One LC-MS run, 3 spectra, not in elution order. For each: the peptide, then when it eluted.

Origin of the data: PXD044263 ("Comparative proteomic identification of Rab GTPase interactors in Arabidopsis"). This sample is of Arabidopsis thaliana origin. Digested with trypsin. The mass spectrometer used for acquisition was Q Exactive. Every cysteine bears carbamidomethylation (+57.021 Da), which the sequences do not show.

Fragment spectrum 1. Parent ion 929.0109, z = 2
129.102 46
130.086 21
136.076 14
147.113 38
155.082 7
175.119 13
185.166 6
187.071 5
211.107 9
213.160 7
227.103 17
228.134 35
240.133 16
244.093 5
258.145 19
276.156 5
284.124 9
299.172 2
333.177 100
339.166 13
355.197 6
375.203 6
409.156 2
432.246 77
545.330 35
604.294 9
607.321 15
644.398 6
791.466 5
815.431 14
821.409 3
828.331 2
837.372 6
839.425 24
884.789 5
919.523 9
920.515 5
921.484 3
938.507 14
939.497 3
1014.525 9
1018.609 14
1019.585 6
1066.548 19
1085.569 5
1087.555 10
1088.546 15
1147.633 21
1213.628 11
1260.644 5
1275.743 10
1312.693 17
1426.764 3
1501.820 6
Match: LNAGPEKEVQFVIVGEK
Assignment confidence: 99%
Ion assignments:
333.177 y3+
432.246 y4+
129.102 y1-H2O+
147.113 y1+
545.330 y5+
228.134 b2+
839.425 b8+
1147.633 y10+
130.086 y1-NH3+
258.145 y2-H2O+
1066.548 b10+
1312.693 b12+
227.103 PE internal
607.321 b11++
339.166 b4-NH3+
1213.628 b11+
1275.743 y11+
211.107 b2-NH3+
919.523 y8+
284.124 GPE internal
155.082 GP internal
213.160 VI internal
185.166 VI-CO internal
375.203 VQF internal
644.398 y6+
355.197 PEK internal
1501.820 y13+
791.466 y7+
276.156 y2+
187.071 GE internal
821.409 b8-H2O+
299.172 b3+
RT: 59.2 min

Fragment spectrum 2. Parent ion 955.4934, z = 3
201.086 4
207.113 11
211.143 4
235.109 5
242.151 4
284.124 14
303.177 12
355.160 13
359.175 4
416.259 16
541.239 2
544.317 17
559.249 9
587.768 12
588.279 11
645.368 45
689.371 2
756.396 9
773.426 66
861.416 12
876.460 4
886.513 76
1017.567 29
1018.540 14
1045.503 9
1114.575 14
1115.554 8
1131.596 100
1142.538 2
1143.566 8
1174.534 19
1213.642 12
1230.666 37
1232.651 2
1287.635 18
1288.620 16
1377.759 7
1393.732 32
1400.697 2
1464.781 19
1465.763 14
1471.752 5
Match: EATAWTEKQELLAYVNMLQTQLQR
Assignment confidence: 99%
Ion assignments:
1131.596 y9+
886.513 y7+
773.426 y6+
645.368 y5+
1230.666 y10+
1393.732 y11+
1017.567 y8+
1174.534 b10+
1464.781 y12+
1287.635 b11+
544.317 y4+
416.259 y3+
284.124 b3-H2O+
1114.575 y9-NH3+
355.160 b4-H2O+
303.177 y2+
587.768 b10++
1213.642 y10-NH3+
207.113 AY-CO internal
559.249 b5+
756.396 y6-NH3+
1045.503 b9+
1471.752 b13+
235.109 AY internal
242.151 LQ internal
201.086 b2+
359.175 TAW internal
541.239 b5-H2O+
1400.697 b12+
RT: 93.3 min

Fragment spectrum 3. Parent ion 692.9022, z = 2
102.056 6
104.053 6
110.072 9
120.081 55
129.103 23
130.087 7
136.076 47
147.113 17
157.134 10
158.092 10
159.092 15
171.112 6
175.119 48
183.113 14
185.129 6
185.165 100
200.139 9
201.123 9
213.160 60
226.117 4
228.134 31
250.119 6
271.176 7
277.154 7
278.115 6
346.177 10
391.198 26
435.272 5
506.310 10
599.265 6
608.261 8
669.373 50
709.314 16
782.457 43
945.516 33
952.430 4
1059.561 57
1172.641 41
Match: LVINYLYAFLR
Assignment confidence: 99%
Ion assignments:
185.165 a2+
213.160 b2+
1059.561 y8+
120.081 immonium F
669.373 y5+
175.119 y1+
136.076 immonium Y
782.457 y6+
1172.641 y9+
945.516 y7+
228.134 IN internal
391.198 INY internal
158.092 y1-NH3+
506.310 y4+
200.139 IN-CO internal
271.176 y2-NH3+
277.154 YL internal
278.115 NY internal
250.119 NY-CO internal
435.272 y3+
RT: 95.8 min